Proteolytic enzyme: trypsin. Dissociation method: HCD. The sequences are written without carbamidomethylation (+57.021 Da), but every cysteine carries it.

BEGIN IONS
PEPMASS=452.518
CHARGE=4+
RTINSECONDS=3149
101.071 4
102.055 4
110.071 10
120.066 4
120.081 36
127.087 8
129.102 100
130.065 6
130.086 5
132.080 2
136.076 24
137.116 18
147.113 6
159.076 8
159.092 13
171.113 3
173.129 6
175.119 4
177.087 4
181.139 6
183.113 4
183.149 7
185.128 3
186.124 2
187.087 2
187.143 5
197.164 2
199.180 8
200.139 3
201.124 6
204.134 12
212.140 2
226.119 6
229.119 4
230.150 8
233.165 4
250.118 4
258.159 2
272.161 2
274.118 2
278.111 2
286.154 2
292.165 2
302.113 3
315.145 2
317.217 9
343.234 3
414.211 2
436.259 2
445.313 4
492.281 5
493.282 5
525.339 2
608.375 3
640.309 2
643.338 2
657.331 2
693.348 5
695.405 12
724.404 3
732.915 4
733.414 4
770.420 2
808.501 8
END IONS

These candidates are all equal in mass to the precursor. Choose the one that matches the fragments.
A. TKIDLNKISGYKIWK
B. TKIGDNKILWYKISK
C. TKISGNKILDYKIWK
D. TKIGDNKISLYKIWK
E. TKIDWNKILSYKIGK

The peptide is TKIDWNKILSYKIGK (E).

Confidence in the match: very high, 99%
Ions assigned: {"y1-H2O": 129.102, "y1-NH3": 130.086, "imm(Y)": 136.076, "y1": 147.113, "imm(W)": 159.092, "y2-H2O": 186.124, "y2": 204.134, "b2-H2O": 212.140, "b2": 230.150, "y3": 317.217, "b3": 343.234, "y4": 445.313, "int LSYK": 492.281, "y9^2": 525.339, "y5": 608.375, "y6": 695.405, "y12-NH3^2": 724.404, "y12^2": 732.915, "y12^2 M+1": 733.414, "y7": 808.501}